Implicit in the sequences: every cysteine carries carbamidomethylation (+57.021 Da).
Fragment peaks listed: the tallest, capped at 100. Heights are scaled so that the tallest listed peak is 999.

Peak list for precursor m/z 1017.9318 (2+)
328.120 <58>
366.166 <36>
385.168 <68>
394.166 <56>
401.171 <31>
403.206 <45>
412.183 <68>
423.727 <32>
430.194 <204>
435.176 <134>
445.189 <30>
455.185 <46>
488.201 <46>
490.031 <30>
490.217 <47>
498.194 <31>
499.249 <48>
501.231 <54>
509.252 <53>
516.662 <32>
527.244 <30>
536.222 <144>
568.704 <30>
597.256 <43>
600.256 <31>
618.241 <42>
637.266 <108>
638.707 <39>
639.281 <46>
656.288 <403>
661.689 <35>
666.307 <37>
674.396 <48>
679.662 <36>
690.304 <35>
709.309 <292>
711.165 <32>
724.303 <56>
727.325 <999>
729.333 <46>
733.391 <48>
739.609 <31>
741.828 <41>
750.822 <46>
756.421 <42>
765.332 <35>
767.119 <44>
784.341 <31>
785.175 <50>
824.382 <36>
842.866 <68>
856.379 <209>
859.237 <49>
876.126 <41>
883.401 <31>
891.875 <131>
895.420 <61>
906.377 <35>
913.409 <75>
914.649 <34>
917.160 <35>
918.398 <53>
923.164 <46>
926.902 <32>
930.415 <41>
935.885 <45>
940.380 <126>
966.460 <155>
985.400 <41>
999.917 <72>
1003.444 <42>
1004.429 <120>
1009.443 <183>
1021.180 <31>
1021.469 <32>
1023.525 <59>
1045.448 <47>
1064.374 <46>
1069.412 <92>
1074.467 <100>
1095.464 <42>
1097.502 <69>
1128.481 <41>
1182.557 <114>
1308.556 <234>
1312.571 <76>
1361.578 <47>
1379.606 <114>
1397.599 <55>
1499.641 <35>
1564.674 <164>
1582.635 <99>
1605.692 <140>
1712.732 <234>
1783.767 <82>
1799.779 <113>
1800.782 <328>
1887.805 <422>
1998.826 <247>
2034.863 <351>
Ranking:
#1 AEGTAPEAPAAESESTTEASE	confident
Mods: none
Monoisotopic mass: 2033.8549 Da
Explained intensity: 50%
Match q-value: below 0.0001
Protein's organism: Flavobacterium johnsoniae
Order not shown by the fragments: A1-A5, S13-E14, E18-A19
Annotation: 435.176 [y4], 536.222 [y5], 637.266 [y6], 724.303 [y7], 940.380 [y9], 1069.412 [y10], 1308.556 [y13], 1379.606 [y14], 1605.692 [y16], 430.194 [b5], 527.244 [b6], 656.288 [b7], 727.325 [b8], 824.382 [b9], 895.420 [b10], 966.460 [b11], 1499.641 [b16], 1800.782 [b19], 1887.805 [b20], 1361.578 [y14-18], 412.183 [b5-18], 709.309 [b8-18], 2034.863 [precursor]

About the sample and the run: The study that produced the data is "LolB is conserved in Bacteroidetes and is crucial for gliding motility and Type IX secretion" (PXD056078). Source organism: Flavobacterium johnsoniae. Proteins were cut into peptides with trypsin. The data come from timsTOF Pro.